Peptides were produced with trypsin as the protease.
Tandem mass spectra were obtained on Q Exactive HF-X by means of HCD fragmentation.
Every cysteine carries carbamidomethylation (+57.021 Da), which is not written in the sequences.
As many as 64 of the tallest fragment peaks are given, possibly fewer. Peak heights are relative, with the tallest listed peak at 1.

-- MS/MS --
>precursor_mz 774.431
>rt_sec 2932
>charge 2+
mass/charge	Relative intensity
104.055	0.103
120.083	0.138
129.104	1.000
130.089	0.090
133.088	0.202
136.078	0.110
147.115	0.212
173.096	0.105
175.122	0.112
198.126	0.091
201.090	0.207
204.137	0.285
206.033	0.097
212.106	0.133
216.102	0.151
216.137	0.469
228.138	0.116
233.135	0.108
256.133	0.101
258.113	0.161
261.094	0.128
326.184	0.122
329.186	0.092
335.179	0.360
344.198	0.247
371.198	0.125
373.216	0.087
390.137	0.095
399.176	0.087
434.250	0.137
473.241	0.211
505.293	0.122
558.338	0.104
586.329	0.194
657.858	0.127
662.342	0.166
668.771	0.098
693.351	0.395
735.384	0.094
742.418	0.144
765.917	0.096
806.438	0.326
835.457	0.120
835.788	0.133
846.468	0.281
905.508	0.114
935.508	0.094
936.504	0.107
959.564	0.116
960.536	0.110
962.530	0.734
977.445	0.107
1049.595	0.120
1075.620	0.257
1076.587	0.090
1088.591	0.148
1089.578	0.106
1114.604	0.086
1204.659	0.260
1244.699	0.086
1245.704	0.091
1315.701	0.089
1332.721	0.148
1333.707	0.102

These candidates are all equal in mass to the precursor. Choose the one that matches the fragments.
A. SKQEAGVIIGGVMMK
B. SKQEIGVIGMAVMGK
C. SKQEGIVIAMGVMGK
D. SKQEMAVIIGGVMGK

Result: B, SKQEIGVIGMAVMGK.

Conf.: 0.99
Explained peaks: y1-H2O (129.104); y10 (962.530); b2 (216.137); y7 (693.351); y3 (335.179); y8 (806.438); y2 (204.137); y12 (1204.659); y11 (1075.620); b3 (344.198); y1 (147.115); b4 (473.241); b5 (586.329); internal QE (258.113); y13 (1332.721); b7 (742.418); y4 (434.250); y13-H2O++ (657.858); internal QEI (371.198); y5 (505.293); b3-H2O (326.184); y9 (905.508); Imm-M (104.055); precursor-NH3++ (765.917); b2-H2O (198.126); y1-NH3 (130.089); y13-NH3 (1315.701); b11 (1114.604)